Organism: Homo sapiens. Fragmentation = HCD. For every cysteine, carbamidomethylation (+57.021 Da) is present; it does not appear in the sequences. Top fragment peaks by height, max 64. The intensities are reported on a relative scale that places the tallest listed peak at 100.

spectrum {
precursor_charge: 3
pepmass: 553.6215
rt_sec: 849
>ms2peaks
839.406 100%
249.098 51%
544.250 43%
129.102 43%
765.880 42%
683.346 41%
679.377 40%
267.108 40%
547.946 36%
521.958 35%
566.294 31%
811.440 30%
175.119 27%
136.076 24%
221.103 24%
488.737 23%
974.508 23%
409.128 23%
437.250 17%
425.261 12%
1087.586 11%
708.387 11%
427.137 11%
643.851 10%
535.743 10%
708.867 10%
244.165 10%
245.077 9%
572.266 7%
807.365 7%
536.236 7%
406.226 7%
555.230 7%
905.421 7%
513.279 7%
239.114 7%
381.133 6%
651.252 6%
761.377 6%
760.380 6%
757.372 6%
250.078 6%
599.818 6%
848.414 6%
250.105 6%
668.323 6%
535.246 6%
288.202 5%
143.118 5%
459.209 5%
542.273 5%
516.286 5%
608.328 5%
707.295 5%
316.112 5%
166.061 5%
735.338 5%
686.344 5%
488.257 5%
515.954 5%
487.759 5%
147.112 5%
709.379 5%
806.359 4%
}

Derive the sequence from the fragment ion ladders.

The uncharged mass of the precursor at m/z 553.6215 (3+) is 1657.843 Da.

y ladder, starting at 19.018 for water plus a proton, read from the C-terminus:
y1 175.119: +156.101 = R
y2 288.202: +113.083 = L/I
y3 425.261: +137.059 = H
y5 683.346: +258.085 = tentatively E + E
y6 811.440: +128.094 = K
y7 974.508: +163.068 = Y
y8 1087.586: +113.078 = L/I
What remains between the final y ion and the whole peptide (MH+)? 571.26 = residues left unassigned

Stepping through the b ions from the N-terminus, beginning from a proton (1.007):
b? 572.266: +571.259 = residues left unassigned
b? 848.414: +276.148 = a gap (could be L/I + Y, in either order)

So far the sequence reads (571.259 Da)LYK(258.085 Da)HLR, with masses in place of the unread parts. L stands for leucine or isoleucine, which have the same mass.

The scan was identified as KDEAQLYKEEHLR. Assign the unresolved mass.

- KDEAQ: calculated 571.260, observed 571.259
- EE: calculated 258.085, observed 258.085
Whole peptide: calculated 1657.842 Da, measured 1657.843.

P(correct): 99%
Peak assignments: 136.076 -> immonium Y, 175.119 -> y1, 288.202 -> y2, 316.112 -> internal-DEA, 406.226 -> y6^2+, 425.261 -> y3, 487.759 -> y7^2+, 488.257 -> y7^2+ iso1, 547.946 -> p-NH3^3+, 572.266 -> b5, 599.818 -> y9-NH3^2+, 608.328 -> y9^2+, 643.851 -> y10^2+, 668.323 -> b6-NH3, 683.346 -> y5, 757.372 -> y12-NH3^2+, 765.880 -> y12^2+, 811.440 -> y6, 848.414 -> b7, 974.508 -> y7, 1087.586 -> y8